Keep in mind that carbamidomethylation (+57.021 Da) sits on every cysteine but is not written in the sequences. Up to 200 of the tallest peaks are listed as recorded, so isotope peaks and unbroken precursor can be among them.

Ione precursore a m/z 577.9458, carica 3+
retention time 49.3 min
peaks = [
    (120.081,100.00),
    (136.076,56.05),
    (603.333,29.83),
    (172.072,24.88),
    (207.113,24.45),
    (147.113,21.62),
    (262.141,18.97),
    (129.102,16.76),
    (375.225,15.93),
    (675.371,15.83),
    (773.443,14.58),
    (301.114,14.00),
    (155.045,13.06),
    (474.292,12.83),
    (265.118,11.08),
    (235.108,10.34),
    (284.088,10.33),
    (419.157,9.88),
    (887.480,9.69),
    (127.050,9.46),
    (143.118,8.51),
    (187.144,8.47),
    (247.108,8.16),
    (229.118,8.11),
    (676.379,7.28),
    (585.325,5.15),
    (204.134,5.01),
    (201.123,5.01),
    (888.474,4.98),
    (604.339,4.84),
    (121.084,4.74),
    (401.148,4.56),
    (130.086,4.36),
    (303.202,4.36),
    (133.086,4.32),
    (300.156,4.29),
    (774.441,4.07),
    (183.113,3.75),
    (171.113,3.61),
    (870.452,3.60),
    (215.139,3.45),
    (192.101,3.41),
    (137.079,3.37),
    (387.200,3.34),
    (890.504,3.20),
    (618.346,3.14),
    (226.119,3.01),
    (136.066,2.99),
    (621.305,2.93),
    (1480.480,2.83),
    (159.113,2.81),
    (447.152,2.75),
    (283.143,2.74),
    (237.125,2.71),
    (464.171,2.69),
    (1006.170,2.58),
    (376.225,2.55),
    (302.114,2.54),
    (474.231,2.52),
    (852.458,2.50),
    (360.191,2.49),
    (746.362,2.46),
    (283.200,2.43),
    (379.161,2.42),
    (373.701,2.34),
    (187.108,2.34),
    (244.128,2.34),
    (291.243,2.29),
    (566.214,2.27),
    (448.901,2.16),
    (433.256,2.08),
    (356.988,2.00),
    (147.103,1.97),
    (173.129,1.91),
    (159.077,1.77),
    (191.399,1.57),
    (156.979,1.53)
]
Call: GNEYFSFNGIEVLDK - near certain, 99%
Modifications: none; Elemental formula: C79H114N18O26; Protein: ATP synthase gamma chain (atpG, P56082); Location: 130-144; Organism: Helicobacter pylori; Neutral mass: 1730.816 Da; Order not fixed by the main ion series: G1-N2, F5-F7, G9-I10
Labelled peaks:
m/z 120.081: imm. F
m/z 136.076: imm. Y
m/z 603.333: y5
m/z 172.072: b2
m/z 207.113: internal FS-CO
m/z 147.113: y1
m/z 262.141: y2
m/z 129.102: y1-H2O
m/z 375.225: y3
m/z 773.443: y7
m/z 301.114: b3
m/z 155.045: b2-NH3
m/z 474.292: y4
m/z 235.108: internal FS
m/z 284.088: b3-NH3
m/z 887.480: y8
m/z 143.118: internal GI-CO
m/z 229.118: internal EV
m/z 585.325: y5-H2O
m/z 201.123: internal EV-CO
m/z 604.339: y5 isotope
m/z 121.084: imm. F isotope
m/z 130.086: y1-NH3
m/z 300.156: internal GIE
m/z 171.113: internal GI
m/z 870.452: y8-NH3
m/z 137.079: imm. Y isotope
m/z 447.152: b4-NH3
m/z 464.171: b4
m/z 376.225: y3 isotope
m/z 244.128: y2-H2O
Another precursor seems to contribute: YTINPAIAHGISEYVGSVEVGK, 4+, precursor 576.80. Ions: y2 204.134, b2 265.118, y3 303.202, y6 618.346, y7 675.371, y8 774.441

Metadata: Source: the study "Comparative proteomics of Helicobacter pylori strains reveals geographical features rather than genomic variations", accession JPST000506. Sample details: organism: Helicobacter pylori. For digestion, trypsin was used.